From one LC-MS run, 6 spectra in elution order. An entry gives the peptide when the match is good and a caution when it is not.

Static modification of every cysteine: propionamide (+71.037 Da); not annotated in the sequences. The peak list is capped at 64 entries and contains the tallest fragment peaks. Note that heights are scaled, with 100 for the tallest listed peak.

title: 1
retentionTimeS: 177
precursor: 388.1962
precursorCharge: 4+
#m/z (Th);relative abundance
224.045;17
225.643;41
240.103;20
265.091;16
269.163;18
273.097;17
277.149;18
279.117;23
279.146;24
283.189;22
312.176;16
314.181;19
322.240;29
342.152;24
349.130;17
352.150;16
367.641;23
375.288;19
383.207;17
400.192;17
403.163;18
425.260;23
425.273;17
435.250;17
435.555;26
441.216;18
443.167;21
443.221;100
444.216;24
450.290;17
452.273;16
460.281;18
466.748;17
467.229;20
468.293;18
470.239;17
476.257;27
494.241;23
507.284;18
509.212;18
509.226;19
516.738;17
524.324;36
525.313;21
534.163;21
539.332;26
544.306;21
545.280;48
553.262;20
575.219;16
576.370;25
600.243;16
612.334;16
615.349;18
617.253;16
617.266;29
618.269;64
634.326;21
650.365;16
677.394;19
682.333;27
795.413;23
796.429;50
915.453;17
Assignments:
545.280	y4
682.333	y5 +H
795.413	y6 +L
466.748	y7 2+ +H
400.192	y3-NH3
915.453	y7-NH3
494.241	b8-H2O 2+
Possible peptides:
1) TQQYPHLHQQNR: 0.90

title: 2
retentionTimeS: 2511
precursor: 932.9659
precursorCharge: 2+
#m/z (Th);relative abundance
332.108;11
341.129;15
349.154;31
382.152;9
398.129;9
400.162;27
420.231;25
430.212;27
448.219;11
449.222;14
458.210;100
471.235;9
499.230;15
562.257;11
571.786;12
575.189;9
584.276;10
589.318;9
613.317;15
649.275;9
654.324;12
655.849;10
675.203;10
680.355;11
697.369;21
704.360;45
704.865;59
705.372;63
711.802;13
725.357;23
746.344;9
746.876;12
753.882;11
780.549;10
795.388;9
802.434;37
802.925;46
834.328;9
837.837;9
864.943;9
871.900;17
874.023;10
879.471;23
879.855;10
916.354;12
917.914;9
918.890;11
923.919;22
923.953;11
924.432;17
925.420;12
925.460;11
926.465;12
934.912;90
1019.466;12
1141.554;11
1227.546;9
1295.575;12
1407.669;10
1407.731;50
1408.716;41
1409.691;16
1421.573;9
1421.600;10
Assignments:
879.471	y9
655.849	y14 2+
1407.731	y15 +P
704.360	y15 2+
802.434	y17 2+ +PV
458.210	b4
725.357	b7 +PGL
1227.546	b13
341.129	b3-H2O
430.212	a4
697.369	a7
923.953	parent-H2O 2+
704.865	y15 2+ iso1
705.372	y15 2+ iso2
Possible peptides:
1) CSPVPGLSSSPSGSPLHGK: 0.90

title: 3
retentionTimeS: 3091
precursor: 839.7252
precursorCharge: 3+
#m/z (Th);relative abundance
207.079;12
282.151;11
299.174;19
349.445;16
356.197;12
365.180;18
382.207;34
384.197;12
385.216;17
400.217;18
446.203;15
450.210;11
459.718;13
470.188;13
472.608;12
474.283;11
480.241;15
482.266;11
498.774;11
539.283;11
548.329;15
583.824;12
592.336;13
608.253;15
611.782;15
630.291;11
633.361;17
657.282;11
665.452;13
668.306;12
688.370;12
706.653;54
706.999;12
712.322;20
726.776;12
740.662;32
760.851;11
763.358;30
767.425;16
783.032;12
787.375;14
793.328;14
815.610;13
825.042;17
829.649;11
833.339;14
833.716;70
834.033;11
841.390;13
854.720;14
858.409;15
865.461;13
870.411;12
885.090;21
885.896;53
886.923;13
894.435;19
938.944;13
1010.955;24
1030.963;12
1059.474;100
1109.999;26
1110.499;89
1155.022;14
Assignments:
763.358	y6
885.896	y15 2+
1010.955	y17 2+ +SY
1059.474	y18 2+ +P
1109.999	y19 2+ +T
299.174	b3 +QGI
400.217	b4 +T
1110.499	y9-H2O
382.207	b4-H2O
480.241	b5-NH3
833.716	parent-H2O 3+
834.033	parent-NH3 3+
446.203	internal YPQG
630.291	internal PSYPQG
Possible peptides:
1) QGITPSYPQGSSWEHVSNNVCR: 0.60

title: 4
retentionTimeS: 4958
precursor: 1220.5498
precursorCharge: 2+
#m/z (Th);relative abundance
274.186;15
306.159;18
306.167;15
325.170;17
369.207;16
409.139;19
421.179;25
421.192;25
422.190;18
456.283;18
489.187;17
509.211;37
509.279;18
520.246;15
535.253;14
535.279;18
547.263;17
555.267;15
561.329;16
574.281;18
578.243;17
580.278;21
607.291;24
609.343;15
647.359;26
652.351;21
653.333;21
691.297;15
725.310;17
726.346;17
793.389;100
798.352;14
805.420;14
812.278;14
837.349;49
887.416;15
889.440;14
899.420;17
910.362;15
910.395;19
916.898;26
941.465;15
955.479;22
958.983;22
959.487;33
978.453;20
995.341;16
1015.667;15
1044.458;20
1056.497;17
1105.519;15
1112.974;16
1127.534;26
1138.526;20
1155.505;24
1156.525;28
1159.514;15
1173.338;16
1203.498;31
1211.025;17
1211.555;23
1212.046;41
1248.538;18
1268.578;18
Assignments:
306.159	y2 +MR
421.192	y3 +D
647.359	y5 +LI
899.420	b8
1155.505	b11 +ANA
1268.578	y10-NH3
1138.526	b11-NH3
1127.534	a11
1211.555	parent-H2O 2+
1212.046	parent-NH3 2+
Possible peptides:
1) ELLQNADDANATECSFLIDMR: 0.90

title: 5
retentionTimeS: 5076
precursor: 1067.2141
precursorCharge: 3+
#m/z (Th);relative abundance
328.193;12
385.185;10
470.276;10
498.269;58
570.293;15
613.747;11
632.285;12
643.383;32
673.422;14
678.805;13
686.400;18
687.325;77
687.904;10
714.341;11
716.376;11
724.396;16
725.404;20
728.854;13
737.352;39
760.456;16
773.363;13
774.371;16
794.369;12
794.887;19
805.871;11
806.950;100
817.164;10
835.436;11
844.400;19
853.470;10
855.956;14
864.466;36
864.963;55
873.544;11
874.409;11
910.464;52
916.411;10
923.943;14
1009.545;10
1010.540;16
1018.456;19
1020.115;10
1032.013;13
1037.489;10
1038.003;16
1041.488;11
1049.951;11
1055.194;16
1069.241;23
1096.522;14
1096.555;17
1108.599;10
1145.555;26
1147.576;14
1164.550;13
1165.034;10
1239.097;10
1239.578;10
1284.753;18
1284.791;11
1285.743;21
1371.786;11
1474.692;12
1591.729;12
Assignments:
673.422	y7
760.456	y8 +S
873.544	y9 +L
1284.753	y13
1371.786	y14 +S
686.400	y14 2+
806.950	y17 2+ +PGS
864.466	y18 2+ +D
385.185	b4
498.269	b5 +I
773.363	b7 +QM(+15.99)
844.400	b8 +A
1018.456	b9 +C
855.956	y18-NH3 2+
470.276	a5
864.963	y18 2+ iso1
Possible peptides:
1) ANQAIQM(+15.99)ACQNLVDPGSSPSQVLSAATIVAK: 0.90

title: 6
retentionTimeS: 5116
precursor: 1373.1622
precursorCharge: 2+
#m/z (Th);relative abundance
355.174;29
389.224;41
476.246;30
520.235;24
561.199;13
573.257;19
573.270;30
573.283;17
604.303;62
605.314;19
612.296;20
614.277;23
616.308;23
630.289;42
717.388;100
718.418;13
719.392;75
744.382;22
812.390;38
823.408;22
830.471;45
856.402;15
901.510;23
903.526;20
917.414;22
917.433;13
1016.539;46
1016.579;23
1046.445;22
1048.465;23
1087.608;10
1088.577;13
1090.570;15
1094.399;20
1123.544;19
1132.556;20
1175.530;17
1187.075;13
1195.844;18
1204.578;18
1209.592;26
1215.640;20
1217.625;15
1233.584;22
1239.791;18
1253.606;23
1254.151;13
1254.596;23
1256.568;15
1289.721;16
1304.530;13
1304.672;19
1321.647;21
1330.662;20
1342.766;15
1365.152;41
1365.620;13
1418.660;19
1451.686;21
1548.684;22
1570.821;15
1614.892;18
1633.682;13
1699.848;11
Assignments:
476.246	y4
604.303	y5 +Q
717.388	y6 +L
830.471	y7 +L
901.510	y8 +A
1016.539	y9 +D
1215.640	y11 +QA
1570.821	y14 +QLN
1699.848	y15 +E
1187.075	y21 2+
573.270	b5
630.289	b6 +G
917.414	b8 +LC
1046.445	b9 +E
355.174	b3-H2O
561.199	internal CEEQ
Possible peptides:
1) LQMEAGLCEEQLNQADALLQSDVR: 0.99

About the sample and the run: The sample was prepared from Homo sapiens. Recorded for this sample: material: cerebral cortex; clinical group: chronic traumatic encephalopathy; extract: sarkosyl-insoluble fraction. Digest: trypsin. Spectra from timsTOF Pro.